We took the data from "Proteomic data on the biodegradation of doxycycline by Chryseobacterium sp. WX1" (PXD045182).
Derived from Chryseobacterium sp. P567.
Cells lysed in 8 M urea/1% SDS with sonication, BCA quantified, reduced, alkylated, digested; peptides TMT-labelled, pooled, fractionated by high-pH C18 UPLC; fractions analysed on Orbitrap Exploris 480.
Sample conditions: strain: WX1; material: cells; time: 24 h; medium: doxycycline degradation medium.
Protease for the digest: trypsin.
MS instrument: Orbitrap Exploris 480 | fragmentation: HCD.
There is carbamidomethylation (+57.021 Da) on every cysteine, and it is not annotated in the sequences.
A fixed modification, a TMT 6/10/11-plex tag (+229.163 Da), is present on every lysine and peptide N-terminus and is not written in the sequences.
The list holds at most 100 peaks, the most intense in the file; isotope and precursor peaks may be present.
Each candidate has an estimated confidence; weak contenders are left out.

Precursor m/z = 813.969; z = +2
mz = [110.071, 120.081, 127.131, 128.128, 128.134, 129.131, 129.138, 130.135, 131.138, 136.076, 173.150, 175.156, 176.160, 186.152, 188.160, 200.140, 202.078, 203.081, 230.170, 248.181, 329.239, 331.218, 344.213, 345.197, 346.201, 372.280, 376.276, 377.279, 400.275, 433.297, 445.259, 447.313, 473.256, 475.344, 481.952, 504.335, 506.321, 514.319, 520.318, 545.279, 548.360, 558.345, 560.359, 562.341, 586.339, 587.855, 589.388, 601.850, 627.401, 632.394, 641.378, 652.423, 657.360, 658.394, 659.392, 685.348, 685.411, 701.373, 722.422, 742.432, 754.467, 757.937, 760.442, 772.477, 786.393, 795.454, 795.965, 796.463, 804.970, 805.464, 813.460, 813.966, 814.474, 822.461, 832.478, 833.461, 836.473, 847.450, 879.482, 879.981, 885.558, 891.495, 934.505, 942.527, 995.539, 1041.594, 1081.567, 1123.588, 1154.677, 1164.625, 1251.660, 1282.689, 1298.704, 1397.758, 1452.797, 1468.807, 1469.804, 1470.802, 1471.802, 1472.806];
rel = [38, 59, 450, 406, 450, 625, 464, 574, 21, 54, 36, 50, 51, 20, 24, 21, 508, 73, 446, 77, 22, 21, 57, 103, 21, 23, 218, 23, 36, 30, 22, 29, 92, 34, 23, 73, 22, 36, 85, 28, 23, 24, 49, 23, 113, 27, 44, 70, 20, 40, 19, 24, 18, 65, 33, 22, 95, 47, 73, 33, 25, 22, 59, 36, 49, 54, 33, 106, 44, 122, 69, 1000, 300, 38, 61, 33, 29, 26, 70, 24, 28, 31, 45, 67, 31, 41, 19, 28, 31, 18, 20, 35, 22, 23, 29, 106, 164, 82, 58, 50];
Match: NELVFYQQK
ID confidence: very high
Runners-up: n/a
Mods: only the fixed ones; Chemical formula: C70[13C]8H121N15[15N]2O20; Bonds covered: 8 of 8; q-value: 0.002; Measured neutral mass: 1625.923 Da; Stretches of unproven order: none
Fragment ions: 376.276 -> y1 | 504.335 -> y2 | 632.394 -> y3 | 795.454 -> y4 | 942.527 -> y5 | 1041.594 -> y6 | 1154.677 -> y7 | 344.213 -> b1 | 473.256 -> b2 | 586.339 -> b3 | 685.411 -> b4 | 832.478 -> b5 | 995.539 -> b6 | 1123.588 -> b7 | 1251.660 -> b8 | 445.259 -> a2 | 558.345 -> a3 | 804.970 -> p-H2O(2+) | 813.966 -> p(2+) | 120.081 -> immonium F | 136.076 -> immonium Y | 230.170 -> whole tag | 127.131 -> reporter | 128.128 -> reporter | 128.134 -> reporter | 129.131 -> reporter | 129.138 -> reporter | 130.135 -> reporter | 131.138 -> reporter | 377.279 -> y1 iso1 | 814.474 -> p(2+) iso1